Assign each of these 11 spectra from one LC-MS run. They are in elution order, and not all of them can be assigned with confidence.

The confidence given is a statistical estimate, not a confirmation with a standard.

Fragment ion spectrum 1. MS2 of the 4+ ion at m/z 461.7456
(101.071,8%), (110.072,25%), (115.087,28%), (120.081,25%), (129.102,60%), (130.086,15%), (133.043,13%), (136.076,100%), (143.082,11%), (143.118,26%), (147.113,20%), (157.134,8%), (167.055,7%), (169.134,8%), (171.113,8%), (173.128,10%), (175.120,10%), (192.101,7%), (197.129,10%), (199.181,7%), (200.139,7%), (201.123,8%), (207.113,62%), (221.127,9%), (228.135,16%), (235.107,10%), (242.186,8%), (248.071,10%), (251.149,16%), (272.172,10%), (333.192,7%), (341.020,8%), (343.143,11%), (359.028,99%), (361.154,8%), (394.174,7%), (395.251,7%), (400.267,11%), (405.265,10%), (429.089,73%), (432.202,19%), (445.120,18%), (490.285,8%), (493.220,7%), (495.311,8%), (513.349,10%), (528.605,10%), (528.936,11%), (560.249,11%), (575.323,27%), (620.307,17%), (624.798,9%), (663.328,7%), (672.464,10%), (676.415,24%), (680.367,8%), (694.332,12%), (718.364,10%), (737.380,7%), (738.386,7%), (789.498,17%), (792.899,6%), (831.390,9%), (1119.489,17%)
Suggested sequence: AAVQILKPEEHMYWK via the M+1 peak
Match confidence: more likely than not
Annotated peaks:
m/z 147.113: y1
m/z 333.192: y2
m/z 1119.489: y8
m/z 560.249: y8²⁺
m/z 737.380: y11²⁺
m/z 143.082: b2
m/z 129.102: y1-H2O
m/z 130.086: y1-NH3
m/z 792.899: y12-NH3²⁺
m/z 115.087: a2
m/z 101.071: imm Q
m/z 110.072: imm H
m/z 136.076: imm Y

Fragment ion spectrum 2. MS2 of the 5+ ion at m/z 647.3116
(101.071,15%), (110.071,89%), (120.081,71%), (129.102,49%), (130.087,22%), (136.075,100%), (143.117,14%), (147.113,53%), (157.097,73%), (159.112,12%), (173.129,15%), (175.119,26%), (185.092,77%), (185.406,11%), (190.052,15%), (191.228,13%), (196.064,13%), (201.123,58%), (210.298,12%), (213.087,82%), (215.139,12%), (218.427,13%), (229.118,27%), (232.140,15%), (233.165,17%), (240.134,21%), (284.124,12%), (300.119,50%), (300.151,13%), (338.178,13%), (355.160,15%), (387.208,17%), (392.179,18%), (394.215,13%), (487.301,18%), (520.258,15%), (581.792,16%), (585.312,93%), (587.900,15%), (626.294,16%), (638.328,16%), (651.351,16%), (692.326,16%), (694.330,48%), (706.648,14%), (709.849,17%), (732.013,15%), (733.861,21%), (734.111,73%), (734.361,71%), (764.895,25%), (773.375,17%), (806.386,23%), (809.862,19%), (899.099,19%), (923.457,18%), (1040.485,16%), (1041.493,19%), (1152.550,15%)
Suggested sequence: SPDPAAYISHLPVHQDGSC(+57.02)NGLQHYAALGR via the M+1 peak
Match confidence: highly likely
Other candidates: SPDPAAYISHLPVHQDGSC(+57.02)N(+0.98)GLQHYAALGR, less likely
Either deamidation, or the instrument picked a heavier isotope.
Annotated peaks for the first candidate:
m/z 175.119: y1
m/z 232.140: y2
m/z 487.301: y5
m/z 394.215: y7²⁺
m/z 809.862: y15²⁺
m/z 1040.485: y19²⁺
m/z 806.386: y22³⁺
m/z 185.092: b2
m/z 300.119: b3
m/z 1152.550: b11
m/z 734.361: b14-H2O²⁺
m/z 157.097: a2
m/z 240.134: int PAA
m/z 284.124: int DPA
m/z 355.160: int DPAA
m/z 101.071: imm Q
m/z 110.071: imm H
m/z 136.075: imm Y

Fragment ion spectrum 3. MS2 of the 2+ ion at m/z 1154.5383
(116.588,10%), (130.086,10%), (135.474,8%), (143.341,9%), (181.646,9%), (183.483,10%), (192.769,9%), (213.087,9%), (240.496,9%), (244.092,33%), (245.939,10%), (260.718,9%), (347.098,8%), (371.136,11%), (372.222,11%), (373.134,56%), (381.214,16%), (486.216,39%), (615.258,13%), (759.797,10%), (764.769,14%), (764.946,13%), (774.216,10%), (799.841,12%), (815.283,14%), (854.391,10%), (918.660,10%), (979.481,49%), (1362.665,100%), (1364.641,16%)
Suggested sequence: NEELEGC(+57.02)IPNTAPDIC(+57.02)IAYK via the M+1 peak
Match confidence: highly likely
Annotated peaks:
m/z 381.214: y3
m/z 979.481: y8
m/z 1362.665: y12
m/z 244.092: b2
m/z 373.134: b3
m/z 486.216: b4
m/z 615.258: b5
m/z 130.086: y1-NH3
m/z 815.283: b7-NH3
m/z 213.087: int PD
m/z 347.098: int EGC(+57.02)

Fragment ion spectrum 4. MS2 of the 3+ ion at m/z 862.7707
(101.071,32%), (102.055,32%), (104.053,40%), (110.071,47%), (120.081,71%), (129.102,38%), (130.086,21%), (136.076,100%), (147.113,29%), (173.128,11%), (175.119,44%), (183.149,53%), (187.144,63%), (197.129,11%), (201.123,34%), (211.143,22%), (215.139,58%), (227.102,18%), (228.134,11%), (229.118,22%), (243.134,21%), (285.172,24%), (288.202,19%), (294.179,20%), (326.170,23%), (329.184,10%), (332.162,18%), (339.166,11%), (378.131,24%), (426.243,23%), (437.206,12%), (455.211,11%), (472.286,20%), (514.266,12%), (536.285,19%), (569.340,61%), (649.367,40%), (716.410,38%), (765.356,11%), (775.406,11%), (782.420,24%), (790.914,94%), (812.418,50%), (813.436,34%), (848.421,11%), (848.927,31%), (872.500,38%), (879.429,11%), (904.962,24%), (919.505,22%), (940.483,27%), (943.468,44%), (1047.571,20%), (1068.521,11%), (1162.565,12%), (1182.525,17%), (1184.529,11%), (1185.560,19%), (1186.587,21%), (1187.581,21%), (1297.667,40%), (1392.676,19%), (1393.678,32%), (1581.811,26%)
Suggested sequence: TLTEM(+15.99)LALDPSVSYQHAFLYIR via the M+2 peak
Match confidence: highly likely
Annotated peaks:
m/z 175.119: y1
m/z 288.202: y2
m/z 919.505: y7
m/z 1047.571: y8
m/z 1297.667: y10
m/z 790.914: y13²⁺
m/z 848.421: y14²⁺
m/z 904.962: y15²⁺
m/z 940.483: y16²⁺
m/z 215.139: b2
m/z 197.129: b2-H2O
m/z 187.144: a2
m/z 326.170: int LDP
m/z 332.162: int M(+15.99)LA
m/z 378.131: int TEM(+15.99)
m/z 101.071: imm Q
m/z 102.055: imm E
m/z 104.053: imm M
m/z 110.071: imm H
m/z 120.081: imm F
m/z 136.076: imm Y
m/z 848.927: y14²⁺ M+1

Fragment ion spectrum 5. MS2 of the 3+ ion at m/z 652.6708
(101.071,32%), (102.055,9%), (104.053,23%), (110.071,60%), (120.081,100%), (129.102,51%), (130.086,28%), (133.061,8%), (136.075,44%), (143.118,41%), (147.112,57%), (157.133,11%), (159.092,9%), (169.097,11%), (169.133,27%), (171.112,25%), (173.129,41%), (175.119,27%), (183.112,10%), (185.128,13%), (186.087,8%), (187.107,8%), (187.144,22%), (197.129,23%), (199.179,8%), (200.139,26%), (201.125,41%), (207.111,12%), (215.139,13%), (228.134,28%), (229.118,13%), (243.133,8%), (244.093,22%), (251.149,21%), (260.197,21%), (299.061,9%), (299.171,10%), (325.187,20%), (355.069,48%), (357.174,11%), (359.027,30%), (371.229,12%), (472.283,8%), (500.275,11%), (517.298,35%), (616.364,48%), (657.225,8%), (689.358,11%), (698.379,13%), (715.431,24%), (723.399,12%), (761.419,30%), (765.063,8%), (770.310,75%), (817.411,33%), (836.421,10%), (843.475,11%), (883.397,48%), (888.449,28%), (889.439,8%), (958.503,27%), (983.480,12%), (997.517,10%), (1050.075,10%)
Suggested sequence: IHDMSADILDQVVQEIK via the M+2 peak
Match confidence: almost certain
Annotated peaks:
m/z 147.112: y1
m/z 260.197: y2
m/z 517.298: y4
m/z 616.364: y5
m/z 715.431: y6
m/z 958.503: y8
m/z 251.149: b2
m/z 770.310: b7
m/z 883.397: b8
m/z 129.102: y1-H2O
m/z 130.086: y1-NH3
m/z 371.229: y3-H2O
m/z 500.275: y4-NH3
m/z 357.174: int LDQ
m/z 101.071: imm Q
m/z 102.055: imm E
m/z 104.053: imm M
m/z 110.071: imm H

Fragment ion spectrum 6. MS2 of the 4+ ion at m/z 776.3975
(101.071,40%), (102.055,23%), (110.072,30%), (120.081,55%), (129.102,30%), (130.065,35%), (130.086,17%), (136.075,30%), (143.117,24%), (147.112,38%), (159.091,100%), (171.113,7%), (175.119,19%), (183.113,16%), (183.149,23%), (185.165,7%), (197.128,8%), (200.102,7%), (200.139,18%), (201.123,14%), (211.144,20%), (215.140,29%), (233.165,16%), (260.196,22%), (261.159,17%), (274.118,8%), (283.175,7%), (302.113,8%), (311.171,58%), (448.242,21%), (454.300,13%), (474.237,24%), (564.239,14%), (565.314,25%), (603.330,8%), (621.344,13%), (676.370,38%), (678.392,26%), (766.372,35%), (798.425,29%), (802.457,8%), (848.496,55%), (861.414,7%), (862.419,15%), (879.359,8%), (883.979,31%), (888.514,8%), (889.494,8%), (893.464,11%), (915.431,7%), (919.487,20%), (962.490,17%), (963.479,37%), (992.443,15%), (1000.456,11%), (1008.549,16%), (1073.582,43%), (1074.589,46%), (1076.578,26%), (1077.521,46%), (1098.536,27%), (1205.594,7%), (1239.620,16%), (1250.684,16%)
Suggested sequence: GITLHDEPVDWAAAGDHVNLTLVGMDIIK via the M+2 peak
Match confidence: highly likely
Annotated peaks:
m/z 147.112: y1
m/z 260.196: y2
m/z 676.370: y6
m/z 888.514: y8
m/z 883.979: y17²⁺
m/z 919.487: y18²⁺
m/z 171.113: b2
m/z 766.372: b7
m/z 962.490: b9
m/z 1077.521: b10
m/z 129.102: y1-H2O
m/z 130.086: y1-NH3
m/z 143.117: a2
m/z 200.102: int AAG
m/z 102.055: imm E
m/z 110.072: imm H
m/z 159.091: imm W

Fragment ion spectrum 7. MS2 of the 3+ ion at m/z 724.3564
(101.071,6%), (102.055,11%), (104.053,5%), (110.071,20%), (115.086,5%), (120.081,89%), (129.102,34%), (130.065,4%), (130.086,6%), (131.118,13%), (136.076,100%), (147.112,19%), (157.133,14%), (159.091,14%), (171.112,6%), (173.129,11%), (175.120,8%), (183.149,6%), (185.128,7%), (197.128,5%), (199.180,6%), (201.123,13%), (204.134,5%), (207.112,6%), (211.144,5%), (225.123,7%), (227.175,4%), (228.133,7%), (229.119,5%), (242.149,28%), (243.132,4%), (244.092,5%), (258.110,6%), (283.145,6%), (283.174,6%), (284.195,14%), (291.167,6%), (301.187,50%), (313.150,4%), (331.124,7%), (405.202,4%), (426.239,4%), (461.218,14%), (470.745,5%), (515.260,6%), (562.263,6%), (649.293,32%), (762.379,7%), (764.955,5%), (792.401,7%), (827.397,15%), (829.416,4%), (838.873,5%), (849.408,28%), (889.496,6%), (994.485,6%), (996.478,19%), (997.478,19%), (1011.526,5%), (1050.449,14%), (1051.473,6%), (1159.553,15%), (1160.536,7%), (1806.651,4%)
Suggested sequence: LQWSPTNLAYFSLSTC(+57.02)PGK via the M+1 peak
Match confidence: almost certain
Annotated peaks:
m/z 147.112: y1
m/z 204.134: y2
m/z 301.187: y3
m/z 461.218: y4
m/z 562.263: y5
m/z 649.293: y6
m/z 762.379: y7
m/z 849.408: y8
m/z 996.478: y9
m/z 1159.553: y10
m/z 242.149: b2
m/z 515.260: b4
m/z 827.397: b7
m/z 1011.526: b9
m/z 129.102: y1-H2O
m/z 130.086: y1-NH3
m/z 283.174: y3-H2O
m/z 225.123: b2-NH3
m/z 994.485: b9-NH3
m/z 157.133: int LA-CO
m/z 173.129: int SL-CO
m/z 185.128: int LA
m/z 201.123: int SL
m/z 228.133: int NL
m/z 313.150: int PTN
m/z 101.071: imm Q
m/z 120.081: imm F
m/z 136.076: imm Y
m/z 159.091: imm W
m/z 997.478: y9 M+1

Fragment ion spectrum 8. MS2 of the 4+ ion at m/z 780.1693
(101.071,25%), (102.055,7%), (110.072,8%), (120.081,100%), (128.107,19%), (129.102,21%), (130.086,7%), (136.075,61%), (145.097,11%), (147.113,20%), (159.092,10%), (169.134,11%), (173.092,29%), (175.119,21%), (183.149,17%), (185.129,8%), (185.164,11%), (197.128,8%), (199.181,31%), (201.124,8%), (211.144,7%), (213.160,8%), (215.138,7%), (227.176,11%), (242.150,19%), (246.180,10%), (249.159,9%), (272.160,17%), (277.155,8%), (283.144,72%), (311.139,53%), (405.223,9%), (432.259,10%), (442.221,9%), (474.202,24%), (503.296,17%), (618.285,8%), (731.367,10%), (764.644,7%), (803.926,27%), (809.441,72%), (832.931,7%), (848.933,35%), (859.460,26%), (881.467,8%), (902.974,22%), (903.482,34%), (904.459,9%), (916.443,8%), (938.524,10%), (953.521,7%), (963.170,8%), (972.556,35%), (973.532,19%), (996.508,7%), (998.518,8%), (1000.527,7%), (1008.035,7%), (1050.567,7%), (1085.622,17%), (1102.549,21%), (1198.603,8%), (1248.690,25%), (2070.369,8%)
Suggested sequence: LLQNILDAGFQVPTPIQM(+15.99)QAIPVMLHGR via the M+1 peak
Match confidence: less likely
Other candidates: LLQNILDAGFQ(+0.98)VPTPIQM(+15.99)QAIPVMLHGR, less likely; LLQN(+0.98)ILDAGFQVPTPIQM(+15.99)QAIPVMLHGR, less likely
Either deamidation, or the instrument picked a heavier isotope.
Annotated peaks for the first candidate:
m/z 175.119: y1
m/z 809.441: y7
m/z 405.223: y7²⁺
m/z 803.926: y14²⁺
m/z 902.974: y16²⁺
m/z 227.176: b2
m/z 938.524: b9
m/z 1008.035: y18-NH3²⁺
m/z 199.181: a2
m/z 101.071: imm Q
m/z 110.072: imm H
m/z 120.081: imm F
m/z 903.482: y16²⁺ M+1

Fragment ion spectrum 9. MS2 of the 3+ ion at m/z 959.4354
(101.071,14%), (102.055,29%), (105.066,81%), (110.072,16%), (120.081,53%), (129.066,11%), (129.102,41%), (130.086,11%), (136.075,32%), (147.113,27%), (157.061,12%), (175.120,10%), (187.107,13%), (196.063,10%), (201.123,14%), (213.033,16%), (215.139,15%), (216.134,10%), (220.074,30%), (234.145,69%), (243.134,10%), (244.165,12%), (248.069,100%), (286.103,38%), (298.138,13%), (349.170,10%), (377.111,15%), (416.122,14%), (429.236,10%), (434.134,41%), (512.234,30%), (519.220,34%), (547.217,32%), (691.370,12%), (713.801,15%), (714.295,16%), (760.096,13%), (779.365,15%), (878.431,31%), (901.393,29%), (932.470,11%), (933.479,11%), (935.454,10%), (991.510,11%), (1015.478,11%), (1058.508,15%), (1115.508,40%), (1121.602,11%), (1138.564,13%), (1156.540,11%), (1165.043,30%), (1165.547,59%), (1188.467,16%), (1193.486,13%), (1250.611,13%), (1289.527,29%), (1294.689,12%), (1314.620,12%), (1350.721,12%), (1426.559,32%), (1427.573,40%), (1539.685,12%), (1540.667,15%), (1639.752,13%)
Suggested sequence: unidentified

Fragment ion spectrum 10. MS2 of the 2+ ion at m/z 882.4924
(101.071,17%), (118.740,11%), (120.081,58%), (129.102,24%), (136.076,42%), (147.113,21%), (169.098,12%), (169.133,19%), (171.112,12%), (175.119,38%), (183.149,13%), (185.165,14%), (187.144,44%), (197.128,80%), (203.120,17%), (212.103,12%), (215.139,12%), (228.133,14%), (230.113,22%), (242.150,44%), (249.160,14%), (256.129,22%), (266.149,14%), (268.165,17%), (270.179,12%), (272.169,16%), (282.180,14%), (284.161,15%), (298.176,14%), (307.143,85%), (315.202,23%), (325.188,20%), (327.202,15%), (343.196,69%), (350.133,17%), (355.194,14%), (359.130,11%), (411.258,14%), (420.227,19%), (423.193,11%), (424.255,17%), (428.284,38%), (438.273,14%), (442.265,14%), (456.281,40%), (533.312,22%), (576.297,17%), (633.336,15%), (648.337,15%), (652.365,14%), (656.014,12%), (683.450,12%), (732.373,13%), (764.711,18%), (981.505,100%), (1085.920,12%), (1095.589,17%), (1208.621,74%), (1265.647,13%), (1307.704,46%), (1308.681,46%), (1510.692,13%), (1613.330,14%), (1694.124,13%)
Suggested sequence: LTAGLVNIVSFDLLC(+57.02)K via the M+1 peak
Match confidence: almost certain
Annotated peaks:
m/z 147.113: y1
m/z 307.143: y2
m/z 420.227: y3
m/z 533.312: y4
m/z 648.337: y5
m/z 981.505: y8
m/z 1208.621: y10
m/z 1307.704: y11
m/z 215.139: b2
m/z 343.196: b4
m/z 456.281: b5
m/z 129.102: y1-H2O
m/z 197.128: b2-H2O
m/z 268.165: b3-H2O
m/z 325.188: b4-H2O
m/z 438.273: b5-H2O
m/z 652.365: b7-NH3
m/z 187.144: a2
m/z 315.202: a4
m/z 428.284: a5
m/z 171.112: int GL
m/z 212.103: int TAG-H2O
m/z 228.133: int NI
m/z 230.113: int TAG
m/z 242.150: int AGL
m/z 270.179: int GLV
m/z 327.202: int LVN
m/z 350.133: int SFD
m/z 120.081: imm F

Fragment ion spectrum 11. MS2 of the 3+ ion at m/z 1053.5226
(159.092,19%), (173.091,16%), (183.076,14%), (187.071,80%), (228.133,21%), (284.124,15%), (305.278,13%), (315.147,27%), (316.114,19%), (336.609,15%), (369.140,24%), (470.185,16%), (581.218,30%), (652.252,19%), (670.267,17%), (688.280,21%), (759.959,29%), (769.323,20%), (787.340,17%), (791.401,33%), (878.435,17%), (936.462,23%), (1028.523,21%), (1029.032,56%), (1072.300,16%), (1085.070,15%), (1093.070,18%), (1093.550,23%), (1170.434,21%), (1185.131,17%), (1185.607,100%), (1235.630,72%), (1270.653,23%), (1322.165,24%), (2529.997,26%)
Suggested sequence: EAGEETAVWQALTLLEEGLTHSPSNAQFK via the M+2 peak
Match confidence: highly likely
Annotated peaks:
m/z 791.401: y7
m/z 878.435: y8
m/z 936.462: y17²⁺
m/z 1028.523: y19²⁺
m/z 1185.607: y21²⁺
m/z 1270.653: y23²⁺
m/z 688.280: b7
m/z 787.340: b8
m/z 183.076: b2-H2O
m/z 369.140: b4-H2O
m/z 670.267: b7-H2O
m/z 769.323: b8-H2O
m/z 173.091: a2
m/z 316.114: int GEE
m/z 159.092: imm W
m/z 1029.032: y19²⁺ M+1

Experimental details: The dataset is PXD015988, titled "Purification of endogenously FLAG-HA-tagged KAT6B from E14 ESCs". This sample is of Mus musculus origin. Nuclear extract, anti-FLAG bead pull-down, 3xFLAG peptide elution, SDS-PAGE, in-gel trypsin digestion, StageTip cleanup; nanoLC on 50 cm EASY-Spray column, Orbitrap Fusion Lumos DDA with HCD and ion trap MS2. Recorded for this sample: strain: E14 embryonic stem cells; material: nuclear extract; genotype: endogenous N-terminal FLAG-HA-tagged Kat6b; treatment: FLAG affinity purification, bait KAT6B; extract: anti-FLAG pull-down eluate, in-gel trypsin digest. Peptides were produced with trypsin as the protease. Instrument: Orbitrap Fusion Lumos, HCD.